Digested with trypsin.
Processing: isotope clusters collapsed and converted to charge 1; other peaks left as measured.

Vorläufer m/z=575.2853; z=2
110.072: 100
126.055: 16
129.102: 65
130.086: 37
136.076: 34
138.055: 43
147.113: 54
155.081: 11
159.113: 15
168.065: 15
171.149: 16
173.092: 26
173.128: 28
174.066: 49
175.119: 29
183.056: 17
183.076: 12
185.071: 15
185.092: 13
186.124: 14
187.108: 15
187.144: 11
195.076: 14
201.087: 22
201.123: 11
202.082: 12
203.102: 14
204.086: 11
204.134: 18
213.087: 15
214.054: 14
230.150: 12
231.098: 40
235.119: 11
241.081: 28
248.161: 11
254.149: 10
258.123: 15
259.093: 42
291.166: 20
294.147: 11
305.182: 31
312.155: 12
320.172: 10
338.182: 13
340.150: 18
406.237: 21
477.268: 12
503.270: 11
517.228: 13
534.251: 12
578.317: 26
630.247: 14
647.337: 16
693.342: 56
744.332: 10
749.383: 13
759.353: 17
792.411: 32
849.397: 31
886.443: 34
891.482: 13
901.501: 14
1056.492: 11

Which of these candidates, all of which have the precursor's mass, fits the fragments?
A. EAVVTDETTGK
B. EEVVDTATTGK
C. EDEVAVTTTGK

EEVVDTATTGK, listed as B. Matched ions (b and y): 6 for A, 9 for B and 5 for C.

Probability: 0.99
Marked peaks:
y1-H2O 129.102
y1-NH3 130.086
y1 147.113
y2-H2O 186.124
y2-NH3 187.108
y2 204.134
a2 231.098
b2-H2O 241.081
b2 259.093
y3 305.182
b3-H2O 340.150
y5 477.268
y6 578.317
y7 693.342
y8 792.411
y9 891.482